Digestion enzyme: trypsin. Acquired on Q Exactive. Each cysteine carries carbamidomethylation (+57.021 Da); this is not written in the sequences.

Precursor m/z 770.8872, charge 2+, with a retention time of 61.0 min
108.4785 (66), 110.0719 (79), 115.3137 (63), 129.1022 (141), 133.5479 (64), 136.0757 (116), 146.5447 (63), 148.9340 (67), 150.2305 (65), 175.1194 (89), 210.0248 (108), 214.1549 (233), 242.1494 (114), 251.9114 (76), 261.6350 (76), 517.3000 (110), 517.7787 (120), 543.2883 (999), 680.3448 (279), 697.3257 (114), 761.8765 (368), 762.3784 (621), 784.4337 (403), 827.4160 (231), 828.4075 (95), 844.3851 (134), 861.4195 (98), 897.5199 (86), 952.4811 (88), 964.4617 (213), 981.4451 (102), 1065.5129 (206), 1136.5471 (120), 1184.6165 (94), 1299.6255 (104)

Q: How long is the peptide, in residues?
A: Residue count: 13.

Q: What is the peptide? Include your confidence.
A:
1) QLYATHFHPPSSR: almost certain

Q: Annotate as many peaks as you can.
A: 110.0719 Imm-H; 136.0757 Imm-Y; 175.1194 y(1); 214.1549 a(2); 242.1494 b(2); 543.2883 y(5); 680.3448 y(6); 697.3257 b(6)-NH3; 761.8765 precursor-H2O(2+); 762.3784 precursor-NH3(2+); 827.4160 y(7); 844.3851 b(7)-NH3; 861.4195 b(7); 964.4617 y(8); 981.4451 b(8)-NH3; 1065.5129 y(9); 1136.5471 y(10); 1299.6255 y(11)

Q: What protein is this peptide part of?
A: Uncharacterized protein (C3747_211g30, A0A2V2VUA8, Trypanosoma cruzi), residues 139 to 151; number of other genes with the same peptide: 1.

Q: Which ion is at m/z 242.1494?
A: Ion: b(2). m/z: 242.1494. Corresponds to the first 2 residues (QL), charge 1+.

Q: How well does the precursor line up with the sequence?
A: The calculated m/z comes out at 770.8864, for an error of +1.0 ppm.